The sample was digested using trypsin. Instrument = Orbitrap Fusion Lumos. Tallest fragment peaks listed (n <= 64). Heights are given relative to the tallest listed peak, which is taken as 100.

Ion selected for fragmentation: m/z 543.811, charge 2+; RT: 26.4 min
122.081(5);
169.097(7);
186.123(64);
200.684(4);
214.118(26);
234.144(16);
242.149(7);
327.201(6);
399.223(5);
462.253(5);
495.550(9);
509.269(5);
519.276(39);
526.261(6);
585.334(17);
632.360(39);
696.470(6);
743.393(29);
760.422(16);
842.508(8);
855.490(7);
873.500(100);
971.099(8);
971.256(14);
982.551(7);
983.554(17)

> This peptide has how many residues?
The peptide has 10 residues.

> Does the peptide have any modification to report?
None to report.

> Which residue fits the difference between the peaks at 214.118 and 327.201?
Subtraction gives 113.083, which matches the residue mass of leucine or isoleucine (L/I) (113.084).

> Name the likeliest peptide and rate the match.
1. NVLQIGLDSK [very strong]

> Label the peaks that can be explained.
873.500 -> y8; 186.123 -> a2; 632.360 -> y6; 519.276 -> y5; 743.393 -> y7-NH3; 214.118 -> b2; 760.422 -> y7; 234.144 -> y2; 242.149 -> internal LQ; 855.490 -> y8-H2O; 327.201 -> b3; 399.223 -> internal IGLD; 462.253 -> y4

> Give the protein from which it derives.
Uncharacterized protein (SS50377_25606, A0A9P8LNL7), residues 1292 to 1301 (other genes whose proteins hold it: 8).

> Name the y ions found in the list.
y2, y4, y5, y6, y7 and y8.